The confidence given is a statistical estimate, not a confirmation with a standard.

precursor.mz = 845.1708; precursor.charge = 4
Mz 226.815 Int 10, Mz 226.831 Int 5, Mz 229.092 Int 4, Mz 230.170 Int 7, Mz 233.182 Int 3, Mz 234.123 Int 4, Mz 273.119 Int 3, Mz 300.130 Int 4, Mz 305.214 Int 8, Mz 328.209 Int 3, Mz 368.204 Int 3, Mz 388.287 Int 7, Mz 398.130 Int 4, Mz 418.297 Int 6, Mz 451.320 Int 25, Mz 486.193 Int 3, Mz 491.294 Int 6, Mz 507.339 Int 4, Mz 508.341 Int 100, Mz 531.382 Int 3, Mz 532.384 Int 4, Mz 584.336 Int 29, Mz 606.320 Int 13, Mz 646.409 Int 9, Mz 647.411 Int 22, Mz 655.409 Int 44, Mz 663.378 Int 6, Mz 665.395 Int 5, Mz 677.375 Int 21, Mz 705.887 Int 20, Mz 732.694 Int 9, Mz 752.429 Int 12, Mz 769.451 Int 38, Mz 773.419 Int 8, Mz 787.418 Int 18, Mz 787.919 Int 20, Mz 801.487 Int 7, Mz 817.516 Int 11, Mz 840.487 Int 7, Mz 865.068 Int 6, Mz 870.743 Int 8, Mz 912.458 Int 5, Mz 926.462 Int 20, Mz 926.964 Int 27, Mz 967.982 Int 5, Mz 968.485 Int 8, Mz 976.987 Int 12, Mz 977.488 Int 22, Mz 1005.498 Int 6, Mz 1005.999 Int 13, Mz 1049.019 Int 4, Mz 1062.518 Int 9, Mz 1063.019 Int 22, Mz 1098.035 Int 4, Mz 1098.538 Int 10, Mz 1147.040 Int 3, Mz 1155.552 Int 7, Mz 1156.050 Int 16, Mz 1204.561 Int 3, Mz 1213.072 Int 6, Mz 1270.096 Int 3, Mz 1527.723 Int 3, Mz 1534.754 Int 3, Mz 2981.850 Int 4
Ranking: {"[TMTpro]-WDEK[TMTpro]WGYDYTGNADNNANFGK[TMTpro]": "99%"}
PTMs: a TMTpro tag on the N-terminus, a TMTpro tag on K4 and a TMTpro tag on K21
Molecular formula: C134[13C]21H220N32[15N]6O46
Monoisotopic mass: 3376.6571 Da
Error: -0.9 ppm
Explained intensity: 75%
Bond coverage: 17 of 20
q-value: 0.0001
Ions assigned: {"508.341": "y2", "655.409": "y3", "769.451": "y4", "584.336": "b4^2", "926.964": "b9^2 13C", "451.320": "y1", "1063.019": "b12^2 13C", "977.488": "b10^2 13C", "677.375": "b5^2", "926.462": "b9^2", "787.919": "b7^2 13C", "705.887": "b6^2", "787.418": "b7^2", "1156.050": "b14^2 13C", "606.320": "b2", "1005.999": "b11^2 13C", "976.987": "b10^2", "752.429": "y4-NH3", "1098.538": "b13^2 13C", "1062.518": "b12^2", "305.214": "tag ion", "968.485": "b10-H2O^2 13C", "840.487": "y5", "1155.552": "b14^2", "491.294": "b1", "1005.498": "b11^2", "967.982": "b10-H2O^2", "1098.035": "b13^2", "300.130": "int(NNA)", "229.092": "int(NN)", "328.209": "y3^2", "273.119": "int(TGN)", "1147.040": "b14-NH3^2"}

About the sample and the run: Proteins were cut into peptides with trypsin. The instrument was Orbitrap Fusion Lumos.